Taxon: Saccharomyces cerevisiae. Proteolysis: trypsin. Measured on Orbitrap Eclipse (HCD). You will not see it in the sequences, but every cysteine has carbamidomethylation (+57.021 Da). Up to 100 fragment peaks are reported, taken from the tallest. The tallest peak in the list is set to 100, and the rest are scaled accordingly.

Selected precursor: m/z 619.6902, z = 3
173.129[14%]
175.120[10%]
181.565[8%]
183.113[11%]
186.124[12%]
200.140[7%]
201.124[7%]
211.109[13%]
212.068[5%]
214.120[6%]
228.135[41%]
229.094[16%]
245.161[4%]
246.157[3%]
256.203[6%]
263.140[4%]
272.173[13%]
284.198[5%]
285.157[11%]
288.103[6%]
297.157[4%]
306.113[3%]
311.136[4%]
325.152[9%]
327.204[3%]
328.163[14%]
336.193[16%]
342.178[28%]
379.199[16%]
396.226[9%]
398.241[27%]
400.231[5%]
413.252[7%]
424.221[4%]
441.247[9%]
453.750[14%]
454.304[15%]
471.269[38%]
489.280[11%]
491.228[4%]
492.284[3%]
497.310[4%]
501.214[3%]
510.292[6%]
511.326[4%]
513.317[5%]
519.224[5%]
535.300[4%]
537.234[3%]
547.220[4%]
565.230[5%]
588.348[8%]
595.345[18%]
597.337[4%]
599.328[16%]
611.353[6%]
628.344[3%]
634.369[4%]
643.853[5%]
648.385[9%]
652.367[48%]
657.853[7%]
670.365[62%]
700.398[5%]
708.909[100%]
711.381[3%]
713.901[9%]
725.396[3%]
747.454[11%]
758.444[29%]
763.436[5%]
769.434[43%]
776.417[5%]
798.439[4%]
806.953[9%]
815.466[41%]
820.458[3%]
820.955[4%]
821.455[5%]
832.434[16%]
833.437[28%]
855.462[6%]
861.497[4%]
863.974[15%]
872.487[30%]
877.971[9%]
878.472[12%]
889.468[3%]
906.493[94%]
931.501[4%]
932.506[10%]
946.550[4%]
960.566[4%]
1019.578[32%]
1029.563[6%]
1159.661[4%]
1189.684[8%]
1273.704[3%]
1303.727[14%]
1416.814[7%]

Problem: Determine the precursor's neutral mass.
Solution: M = (m/z − 1.00728) × 3 = 1856.049 Da.

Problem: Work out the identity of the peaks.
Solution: y1 +R 175.120, y2 +A 246.157, y4 +PQ 471.269, y5 +Q 599.328, y6 +A 670.365, y7 +V 769.434, y8 +H 906.493, y8++ 453.750, y9 +I 1019.578, y9++ 510.292, y10 +K(ac) 1189.684, y10++ 595.345, y11 +N 1303.727, y11++ 652.367, y12 +L 1416.814, y12++ 708.909, y13++ +V 758.444, y14++ +N 815.466, y15++ +N 872.487, b2 +IN 228.135, b3 +N 342.178, b4 +V 441.247, y8-NH3 889.468, y11-NH3++ 643.853, y12-NH3++ 700.398, y14-NH3++ 806.953, y15-NH3++ 863.974, b2-NH3 211.109, b3-NH3 325.152, b4-NH3 424.221, b7-NH3 821.455, a2 200.140, a4 413.252, int. NV-CO 186.124, int. NV 214.120, int. NN 229.094, int. K(ac)I-CO 256.203, int. K(ac)I 284.198, int. NK(ac) 285.157, int. AQP 297.157, int. NVL 327.204, int. NNV 328.163, int. VAQP 396.226, int. LNK(ac) 398.241, int. VLNK(ac) 497.310, int. LNK(ac)I 511.326, int. NK(ac)IH 535.300

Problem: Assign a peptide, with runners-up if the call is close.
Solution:
- INNVLNK(ac)IHVAQPQAR | 99%

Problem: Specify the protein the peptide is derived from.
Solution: Nucleolar GTP-binding protein 1 (NOG1, Q02892), residues 354 to 369.

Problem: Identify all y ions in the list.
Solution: y1, y2, y4, y5, y6, y7, y8, y9, y10, y11, y12, y13, y14 and y15.

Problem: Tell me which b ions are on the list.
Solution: b2, b3 and b4.

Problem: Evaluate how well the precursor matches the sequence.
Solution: By calculation the m/z is 619.6866, which means an error of +5.8 ppm.